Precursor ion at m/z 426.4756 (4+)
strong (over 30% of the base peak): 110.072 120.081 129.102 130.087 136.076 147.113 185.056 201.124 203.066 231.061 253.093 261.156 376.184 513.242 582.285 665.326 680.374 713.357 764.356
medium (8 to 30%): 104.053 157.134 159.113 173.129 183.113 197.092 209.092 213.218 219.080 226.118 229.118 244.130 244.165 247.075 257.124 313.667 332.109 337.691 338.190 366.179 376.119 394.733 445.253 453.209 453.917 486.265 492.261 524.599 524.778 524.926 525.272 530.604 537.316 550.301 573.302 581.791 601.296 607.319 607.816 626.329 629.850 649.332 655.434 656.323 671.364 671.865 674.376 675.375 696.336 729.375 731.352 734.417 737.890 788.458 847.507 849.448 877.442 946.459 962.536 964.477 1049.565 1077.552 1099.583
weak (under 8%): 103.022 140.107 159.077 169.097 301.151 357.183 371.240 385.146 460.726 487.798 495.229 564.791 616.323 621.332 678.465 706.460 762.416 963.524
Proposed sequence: IDDTIRYLSLHDNK, probability 0.99
Modified residues: none
Theoretical neutral mass: 1701.8686 Da
Explained intensity: 57%
Backbone bonds with an ion: 12 of 13
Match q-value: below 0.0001
From protein: WD repeat-containing protein 82 (Wdr82, Q8BFQ4)
Protein positions: 85-98
Neutral mass: 1701.873 Da
Order not shown by the fragments: R6-Y7
Peak annotations: imm. H = 110.07; y1-H2O+ = 129.10; y2+ = 261.16; imm. Y = 136.08; y4+ = 513.24; y1+ = 147.11; int HD = 253.09; y11++ = 680.37; y6+ = 713.36; int DD-CO = 203.07; y1-NH3+ = 130.09; int DD = 231.06; y3+ = 376.18; a2+ = 201.12; b9+ = 1077.55; y13+++ = 530.60; y4++ = 257.12; y10++ = 629.85; y9++ = 573.30; y5+ = 626.33; b2+ = 229.12; y12++ = 737.89; a9+ = 1049.57; y12+++ = 492.26; b7+ = 877.44; y11-NH3++ = 671.87; a7+ = 849.45; y2-NH3+ = 244.13; y11+++ = 453.92; int DTIR = 486.27; int SLHD = 453.21; y12-NH3++ = 729.38; int LHD = 366.18; y6-NH3+ = 696.34; y5++ = 313.67; y11-H2O++ = 671.36; int DDT = 332.11; int TIR = 371.24; y10-NH3++ = 621.33; y6++ = 357.18; y9-NH3++ = 564.79; y4-H2O+ = 495.23

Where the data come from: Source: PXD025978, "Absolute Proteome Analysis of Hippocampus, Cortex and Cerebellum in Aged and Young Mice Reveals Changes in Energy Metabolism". The specimen is from Mus musculus. Recorded for this sample: strain: C57BL/10J; extract: SDS lysate, MED FASP LysC and trypsin digest. The digesting enzyme was trypsin. Spectra were acquired by HCD fragmentation; the instrument was Q Exactive HF.